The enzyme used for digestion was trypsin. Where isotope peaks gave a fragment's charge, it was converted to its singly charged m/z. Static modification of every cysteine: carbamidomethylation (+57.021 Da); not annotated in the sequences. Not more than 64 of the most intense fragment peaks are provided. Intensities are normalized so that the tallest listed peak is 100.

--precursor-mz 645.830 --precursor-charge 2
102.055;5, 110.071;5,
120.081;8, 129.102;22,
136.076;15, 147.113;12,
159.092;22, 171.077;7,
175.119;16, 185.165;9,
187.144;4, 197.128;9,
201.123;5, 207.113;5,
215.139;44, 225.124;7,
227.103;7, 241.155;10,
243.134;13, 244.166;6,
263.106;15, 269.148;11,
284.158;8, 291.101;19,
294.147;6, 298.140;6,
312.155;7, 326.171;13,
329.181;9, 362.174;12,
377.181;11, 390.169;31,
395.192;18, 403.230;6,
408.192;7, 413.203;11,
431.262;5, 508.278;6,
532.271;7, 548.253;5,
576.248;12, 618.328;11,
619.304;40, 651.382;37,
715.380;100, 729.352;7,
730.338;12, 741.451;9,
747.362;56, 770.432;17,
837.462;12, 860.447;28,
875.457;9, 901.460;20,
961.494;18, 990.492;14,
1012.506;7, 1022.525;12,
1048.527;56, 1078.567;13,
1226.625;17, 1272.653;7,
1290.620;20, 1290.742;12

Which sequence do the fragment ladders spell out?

Neutral mass 1289.645 Da (precursor m/z 645.830, 2+).

y ions read from the C-terminal end; the starting point is water plus a proton (19.018):
y1 175.119: +156.101 = R
y3 403.230: +228.111 = a gap that fits D + L/I, or E + V, or M + P (order open)
y4 532.271: +129.041 = E
y5 619.304: +87.033 = S
y6 747.362: +128.058 = Q
y7 860.447: +113.085 = L/I
y8 961.494: +101.047 = T
y9 1048.527: +87.033 = S
Last y ion to whole peptide (MH+): 242.13 = a gap that fits E + L/I, or K + N (order open)

Combined: {242.13}STLQSE{228.111}R. These steps give only the mass of each gap. I and L are not distinguished.

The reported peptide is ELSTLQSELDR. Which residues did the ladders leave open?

- EL: calculated 242.127, observed 242.13
- LD: calculated 228.111, observed 228.111
Whole peptide: calculated 1289.646 Da, measured 1289.645.

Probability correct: 99%
Fragment matches: a1 at 102.055 | y1 at 175.119 | a2 at 215.139 | b2-H2O at 225.124 | b2 at 243.134 | b3-H2O at 312.155 | internal-LQS at 329.181 | y3 at 403.230 | b4-H2O at 413.203 | y4 at 532.271 | y5 at 619.304 | y6-H2O at 729.352 | y6-NH3 at 730.338 | y6 at 747.362 | y7 at 860.447 | y8 at 961.494 | y9 at 1048.527